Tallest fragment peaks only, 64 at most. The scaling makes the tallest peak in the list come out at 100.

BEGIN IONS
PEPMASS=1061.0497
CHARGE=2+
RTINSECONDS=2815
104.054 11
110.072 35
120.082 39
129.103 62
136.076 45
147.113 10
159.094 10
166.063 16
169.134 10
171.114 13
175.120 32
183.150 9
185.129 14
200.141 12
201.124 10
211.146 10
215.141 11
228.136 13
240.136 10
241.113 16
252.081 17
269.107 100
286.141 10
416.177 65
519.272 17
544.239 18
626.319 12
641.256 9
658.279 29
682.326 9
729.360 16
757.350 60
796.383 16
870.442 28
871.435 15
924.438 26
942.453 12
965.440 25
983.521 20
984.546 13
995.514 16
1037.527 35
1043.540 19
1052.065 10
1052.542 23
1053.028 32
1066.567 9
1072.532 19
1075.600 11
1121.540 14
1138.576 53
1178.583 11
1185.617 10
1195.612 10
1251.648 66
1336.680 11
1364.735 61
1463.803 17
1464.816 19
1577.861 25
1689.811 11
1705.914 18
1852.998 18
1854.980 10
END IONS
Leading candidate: MHFQNVILTLQNYWASR
Confidence in the match: very strong
Chemical formula: C97H145N27O25S | Monoisotopic mass: 2120.0626 Da | Precursor error: +10.5 ppm | Intensity explained: 70% | Bond coverage: 14 of 16 | From protein: Glycine--tRNA ligase alpha subunit (glyQ, Q72AU2) | Species: Nitratidesulfovibrio vulgaris | Neutral mass: 2120.085 Da | Residues whose order the peaks leave open: W14-S16
Assignments: M immonium = 104.05 | H immonium = 110.07 | F immonium = 120.08 | Y immonium = 136.08 | W immonium = 159.09 | y1 = 175.12 | internal LT = 215.14 | a2 = 241.11 | b2 = 269.11 | b3 = 416.18 | y4 = 519.27 | b4 = 544.24 | y10^2 = 626.32 | b5-NH3 = 641.26 | b5 = 658.28 | y5 = 682.33 | a6 = 729.36 | b6 = 757.35 | y6 = 796.38 | b7 = 870.44 | y7 = 924.44 | b8 = 983.52 | y16^2 = 995.51 | y8 = 1037.53 | precursor-NH3^2 = 1052.54 | b9-H2O = 1066.57 | y9-NH3 = 1121.54 | y9 = 1138.58 | y10 = 1251.65 | y11 = 1364.74 | y12 = 1463.80 | y12 isotope = 1464.82 | y13 = 1577.86 | y14 = 1705.91 | y15 = 1853.00

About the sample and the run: Species listed for the study: Nitratidesulfovibrio vulgaris str. Hildenborough and Methanococcus maripaludis S2. Sample details: material: whole cells; medium: CCMA medium, anaerobic, 37 °C; time: stationary phase. Protein cleavage by trypsin. Instrument = Orbitrap Exploris 480; fragmentation = HCD.